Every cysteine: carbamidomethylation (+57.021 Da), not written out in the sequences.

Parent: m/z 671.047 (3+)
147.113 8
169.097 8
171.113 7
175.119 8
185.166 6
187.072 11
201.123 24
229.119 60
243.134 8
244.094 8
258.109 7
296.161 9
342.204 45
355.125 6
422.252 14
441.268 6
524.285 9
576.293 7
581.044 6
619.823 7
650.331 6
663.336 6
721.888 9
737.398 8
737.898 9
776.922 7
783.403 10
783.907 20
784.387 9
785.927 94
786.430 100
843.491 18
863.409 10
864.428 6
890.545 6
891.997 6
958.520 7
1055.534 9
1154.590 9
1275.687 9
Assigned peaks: y1 = 147.113, y8 = 843.491, y8++ = 422.252, y12 = 1275.687, y14++ = 737.398, y15++ = 785.927, y17++ = 891.997, b2 = 229.119, b3 = 342.204, b4 = 441.268, b10 = 1055.534, y15-H2O++ = 776.922, a2 = 201.123, int. PA = 169.097, int. EL = 243.134, int. PPT = 296.161, y14++ isotope = 737.898, y15++ isotope = 786.430
Proposed sequence: VELVPPTPAEIPTAIQSVK with a sodium ion in place of a proton (+21.982 Da) (unlocalised)
Confidence: 0.40
Alternatives: none in contention
Measured neutral mass: 2010.119 Da

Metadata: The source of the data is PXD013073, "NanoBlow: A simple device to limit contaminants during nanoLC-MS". Organism: Mus musculus. Recorded for this sample: material: brain tryptic digest; dose: 100 ng peptide injected. Cleavage enzyme: trypsin. Precursors were fragmented using HCD; instrument: Q Exactive.